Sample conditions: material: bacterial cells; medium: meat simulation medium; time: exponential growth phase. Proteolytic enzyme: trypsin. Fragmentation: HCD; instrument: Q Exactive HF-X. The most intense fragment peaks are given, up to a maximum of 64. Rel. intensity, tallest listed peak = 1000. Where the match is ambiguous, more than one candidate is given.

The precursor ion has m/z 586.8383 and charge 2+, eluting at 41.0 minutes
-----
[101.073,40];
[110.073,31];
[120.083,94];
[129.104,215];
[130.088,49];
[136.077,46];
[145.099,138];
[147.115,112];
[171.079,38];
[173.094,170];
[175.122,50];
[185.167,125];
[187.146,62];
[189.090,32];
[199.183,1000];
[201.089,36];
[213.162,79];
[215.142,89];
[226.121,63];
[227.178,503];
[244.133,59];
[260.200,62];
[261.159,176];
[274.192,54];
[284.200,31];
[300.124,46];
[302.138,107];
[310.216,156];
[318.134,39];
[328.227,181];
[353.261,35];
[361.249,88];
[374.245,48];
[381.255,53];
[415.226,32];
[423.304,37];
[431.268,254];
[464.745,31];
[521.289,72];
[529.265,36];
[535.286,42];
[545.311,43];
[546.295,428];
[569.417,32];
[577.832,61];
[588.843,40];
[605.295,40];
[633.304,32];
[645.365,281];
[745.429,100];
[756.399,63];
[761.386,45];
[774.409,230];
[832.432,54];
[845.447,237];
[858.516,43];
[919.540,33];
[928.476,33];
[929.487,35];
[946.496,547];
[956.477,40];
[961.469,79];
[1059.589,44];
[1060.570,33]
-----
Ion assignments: 147.12 = y1 +K, 261.16 = y2 +N, 374.25 = y3 +I, 431.27 = y4 +G, 546.30 = y5 +N(deam), 645.37 = y6 +V, 774.41 = y7 +E, 845.45 = y8 +A, 946.50 = y9 +T, 1059.59 = y10 +L, 227.18 = b2 +LL, 328.23 = b3 +T, 129.10 = y1-H2O, 130.09 = y1-NH3, 244.13 = y2-NH3, 529.27 = y5-NH3, 756.40 = y7-H2O, 464.75 = y9-H2O^2+, 521.29 = y10-H2O^2+, 310.22 = b3-H2O, 381.26 = b4-H2O, 199.18 = a2, 577.83 = parent-H2O^2+, 145.10 = int TA-CO, 173.09 = int TA, 187.15 = int LT-CO, 201.09 = int AE, 215.14 = int LT, 302.14 = int TAE, 415.23 = int LTAE
Interpretation: LLTAEVN(deam)GINK, probability 98%
Mods: deamidation on N7; Formula: C51H89N13O18; Calculated mass: 1171.6449 Da; Matched intensity: 76%; Backbone bonds with an ion: 10 of 10; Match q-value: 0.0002; Measured neutral mass: 1171.662 Da; Residues the ladder does not order: none